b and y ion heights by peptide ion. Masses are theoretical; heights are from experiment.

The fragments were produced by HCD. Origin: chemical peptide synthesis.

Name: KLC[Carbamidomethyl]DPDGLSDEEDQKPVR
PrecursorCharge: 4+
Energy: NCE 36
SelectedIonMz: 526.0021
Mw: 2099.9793
mz_array: [175.119, 186.124, 242.186, 274.187, 307.652, 314.200, 371.240, 371.714, 393.676, 402.217, 436.235, 499.335, 500.757, 517.244, 558.270, 601.786, 614.297, 627.394, 686.839, 729.324, 742.421, 744.352, 786.345, 871.463, 899.429, 1000.506, 1115.533, 1202.565]
intensity_array: [25, 2, 4, 4, 1, 7, 100, 5, 2, 19, 12, 27, 30, 65, 31, 82, 3, 33, 7, 9, 30, 2, 49, 23, 4, 14, 4, 4]
assignment: ["y1", "y3^2", "b2", "y2", "b5^2", "y5^2", "y3", "y6^2", "b7^2", "b3", "y7^2", "y4", "y8^2", "b4", "y9^2", "y10^2", "b5", "y5", "y12^2", "b6", "y6", "y13^2", "b7", "y7", "b8", "y8", "y9", "y10"]

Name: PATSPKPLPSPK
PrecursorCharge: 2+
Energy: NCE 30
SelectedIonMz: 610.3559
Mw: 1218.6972
mz_array: [147.113, 169.097, 244.166, 270.145, 331.198, 357.177, 428.250, 432.271, 454.230, 475.787, 526.311, 537.303, 561.830, 638.387, 766.482, 792.461, 863.535, 950.567, 976.546, 1051.615, 1122.652]
intensity_array: [20, 56, 100, 30, 13, 26, 28, 12, 3, 11, 38, 4, 41, 40, 5, 35, 94, 39, 60, 49, 15]
assignment: ["y1", "b2", "y2", "b3", "y3", "b4", "y4", "y8^2", "b5", "y9^2", "y10^2", "b11^2", "y11^2", "y6", "y7", "b8", "y8", "y9", "b10", "y10", "y11"]

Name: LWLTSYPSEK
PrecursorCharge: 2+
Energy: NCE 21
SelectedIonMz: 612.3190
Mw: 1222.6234
mz_array: [300.171, 413.255, 460.240, 462.737, 514.302, 555.777, 601.334, 623.304, 710.336, 764.398, 811.383, 924.467, 1110.547]
intensity_array: [75, 16, 9, 2, 6, 8, 1, 8, 16, 3, 48, 100, 5]
assignment: ["b2", "b3", "y4", "y8^2", "b4", "y9^2", "b5", "y5", "y6", "b6", "y7", "y8", "y9"]

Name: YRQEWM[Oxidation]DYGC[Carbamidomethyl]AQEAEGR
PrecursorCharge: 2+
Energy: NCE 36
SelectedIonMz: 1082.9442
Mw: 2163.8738
mz_array: [175.119, 232.140, 320.172, 361.183, 432.220, 448.230, 561.263, 577.273, 689.321, 760.358, 763.352, 920.389, 977.411, 1025.415, 1140.474, 1255.501]
intensity_array: [27, 70, 30, 10, 47, 7, 10, 37, 10, 13, 10, 7, 33, 17, 100, 20]
assignment: ["y1", "y2", "b2", "y3", "y4", "b3", "y5", "b4", "y6", "y7", "b5", "y8", "y9", "b7", "y10", "y11"]

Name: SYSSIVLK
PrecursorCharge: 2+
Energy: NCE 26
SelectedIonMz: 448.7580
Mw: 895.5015
mz_array: [147.113, 251.103, 260.197, 338.135, 359.265, 405.242, 472.349, 559.381, 646.413, 809.477]
intensity_array: [5, 17, 11, 2, 6, 3, 2, 9, 100, 4]
assignment: ["y1", "b2", "y2", "b3", "y3", "y7^2", "y4", "y5", "y6", "y7"]

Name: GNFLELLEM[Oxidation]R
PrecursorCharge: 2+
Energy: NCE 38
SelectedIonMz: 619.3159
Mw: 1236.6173
mz_array: [172.072, 175.119, 319.140, 322.154, 432.224, 451.197, 561.267, 564.281, 674.351, 677.365, 806.408, 919.492, 1066.560]
intensity_array: [100, 17, 58, 21, 3, 23, 2, 29, 1, 33, 42, 14, 2]
assignment: ["b2", "y1", "b3", "y2", "b4", "y3", "b5", "y4", "b6", "y5", "y6", "y7", "y8"]

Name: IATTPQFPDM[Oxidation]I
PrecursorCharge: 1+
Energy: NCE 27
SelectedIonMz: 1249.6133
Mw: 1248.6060
mz_array: [387.224, 491.217, 612.335, 638.285, 759.404, 766.344, 863.397, 964.444, 971.483, 1065.492, 1118.519]
intensity_array: [2, 32, 5, 31, 26, 2, 100, 12, 3, 4, 5]
assignment: ["b4", "y4", "b6", "y5", "b7", "y6", "y7", "y8", "b9", "y9", "b10"]

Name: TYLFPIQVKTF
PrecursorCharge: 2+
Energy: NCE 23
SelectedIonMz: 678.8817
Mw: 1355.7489
mz_array: [166.086, 265.118, 267.134, 378.202, 395.229, 416.750, 490.284, 494.297, 525.271, 546.826, 596.342, 622.356, 628.358, 735.408, 832.493, 863.466, 962.535, 979.561, 1090.630, 1092.645, 1191.677]
intensity_array: [4, 54, 9, 68, 17, 12, 7, 5, 28, 8, 7, 7, 2, 5, 100, 3, 11, 40, 4, 29, 2]
assignment: ["y1", "b2", "y2", "b3", "y3", "y7^2", "y8^2", "y4", "b4", "y9^2", "b10^2", "y5", "y10^2", "b6", "y7", "b7", "b8", "y8", "b9", "y9", "b10"]

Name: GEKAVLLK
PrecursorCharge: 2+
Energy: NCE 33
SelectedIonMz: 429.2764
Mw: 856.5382
mz_array: [147.113, 187.071, 260.197, 315.166, 336.244, 373.281, 386.203, 400.766, 472.349, 485.272, 543.386, 598.356, 671.481, 711.440]
intensity_array: [100, 20, 53, 9, 23, 30, 31, 4, 20, 36, 72, 48, 42, 8]
assignment: ["y1", "b2", "y2", "b3", "y6^2", "y3", "b4", "y7^2", "y4", "b5", "y5", "b6", "y6", "b7"]

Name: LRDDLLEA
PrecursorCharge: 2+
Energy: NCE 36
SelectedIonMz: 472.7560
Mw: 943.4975
mz_array: [219.098, 250.627, 270.192, 385.219, 500.246, 613.330, 726.414, 855.457]
intensity_array: [3, 2, 3, 3, 100, 98, 42, 7]
assignment: ["y2", "b4^2", "b2", "b3", "b4", "b5", "b6", "b7"]

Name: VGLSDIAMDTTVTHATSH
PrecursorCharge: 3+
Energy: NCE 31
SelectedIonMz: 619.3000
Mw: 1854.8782
mz_array: [156.077, 157.097, 243.109, 270.181, 276.630, 327.154, 344.156, 357.213, 376.688, 415.194, 427.212, 472.240, 477.736, 535.249, 552.253, 585.324, 600.769, 636.288, 653.300, 656.361, 692.830, 750.343, 752.369, 793.859, 850.401, 850.912, 853.416, 878.912, 954.464, 1069.491, 1200.531, 1271.568, 1384.653]
intensity_array: [87, 37, 25, 26, 5, 8, 17, 12, 4, 28, 10, 20, 22, 24, 34, 5, 47, 100, 64, 2, 27, 22, 27, 47, 6, 6, 26, 16, 28, 46, 32, 29, 2]
assignment: ["y1", "b2", "y2", "b3", "y5^2", "y6^2", "y3", "b4", "y7^2", "y4", "y8^2", "b5", "y9^2", "y10^2", "y5", "b6", "y11^2", "y12^2", "y6", "b7", "y13^2", "y14^2", "y7", "y15^2", "y16^2", "b17^2", "y8", "y17^2", "y9", "y10", "y11", "y12", "y13"]